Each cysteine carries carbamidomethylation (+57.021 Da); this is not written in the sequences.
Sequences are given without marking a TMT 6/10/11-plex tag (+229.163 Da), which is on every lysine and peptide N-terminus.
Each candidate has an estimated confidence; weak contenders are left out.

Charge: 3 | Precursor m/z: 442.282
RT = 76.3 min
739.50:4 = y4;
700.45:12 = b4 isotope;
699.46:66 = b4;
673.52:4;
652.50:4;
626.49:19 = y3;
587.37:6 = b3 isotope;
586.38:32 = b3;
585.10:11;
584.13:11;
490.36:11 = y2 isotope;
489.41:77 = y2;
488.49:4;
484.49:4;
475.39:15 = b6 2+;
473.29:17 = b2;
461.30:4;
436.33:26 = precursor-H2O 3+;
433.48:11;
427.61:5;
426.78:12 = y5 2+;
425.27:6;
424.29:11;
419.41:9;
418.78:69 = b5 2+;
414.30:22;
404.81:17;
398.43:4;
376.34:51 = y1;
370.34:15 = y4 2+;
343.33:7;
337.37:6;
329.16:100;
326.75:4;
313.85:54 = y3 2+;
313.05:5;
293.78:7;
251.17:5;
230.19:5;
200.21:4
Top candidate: NEILHLK (0.50); else NELLHLK (0.50)
Leucine and isoleucine cannot be told apart here.
Precursor neutral mass: 1323.824 Da

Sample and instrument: The sample was taken from Homo sapiens. Proteins were subjected to digestion with trypsin. Instrument: Orbitrap Fusion Lumos, CID. Expect fragment mass errors of up to 0.5 m/z.